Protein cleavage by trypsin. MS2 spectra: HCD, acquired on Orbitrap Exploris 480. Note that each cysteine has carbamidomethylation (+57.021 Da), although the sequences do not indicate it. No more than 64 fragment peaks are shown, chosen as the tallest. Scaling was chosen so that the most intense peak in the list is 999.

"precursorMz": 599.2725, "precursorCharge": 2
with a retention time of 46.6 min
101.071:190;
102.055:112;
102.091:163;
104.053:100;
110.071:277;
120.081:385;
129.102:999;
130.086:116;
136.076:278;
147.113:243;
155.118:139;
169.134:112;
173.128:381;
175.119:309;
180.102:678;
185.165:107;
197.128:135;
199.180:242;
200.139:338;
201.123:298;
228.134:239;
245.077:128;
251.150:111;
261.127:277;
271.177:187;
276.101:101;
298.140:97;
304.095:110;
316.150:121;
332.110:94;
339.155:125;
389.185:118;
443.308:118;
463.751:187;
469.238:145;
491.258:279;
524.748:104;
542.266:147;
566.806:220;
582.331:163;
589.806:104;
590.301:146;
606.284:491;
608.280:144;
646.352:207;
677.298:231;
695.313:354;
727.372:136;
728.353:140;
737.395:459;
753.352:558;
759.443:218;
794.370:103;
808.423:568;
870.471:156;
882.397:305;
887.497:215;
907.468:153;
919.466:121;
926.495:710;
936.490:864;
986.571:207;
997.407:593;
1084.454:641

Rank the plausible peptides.
LSDEFDTTNR
Estimated probability: 99%

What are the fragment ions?
102.055 (Imm-E), 120.081 (Imm-F), 173.128 (a2), 175.119 (y1), 201.123 (b2), 298.140 (b3-H2O), 316.150 (b3), 332.110 (int(SDE)), 491.258 (y4), 606.284 (y5), 753.352 (y6), 882.397 (y7), 1084.454 (y9)

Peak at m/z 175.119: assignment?
Assignment for m/z 175.119: y1, i.e. the last residue (R), charge 1+.

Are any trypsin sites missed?
None.

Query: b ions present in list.
b2 and b3.

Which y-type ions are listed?
y1, y4, y5, y6, y7 and y9.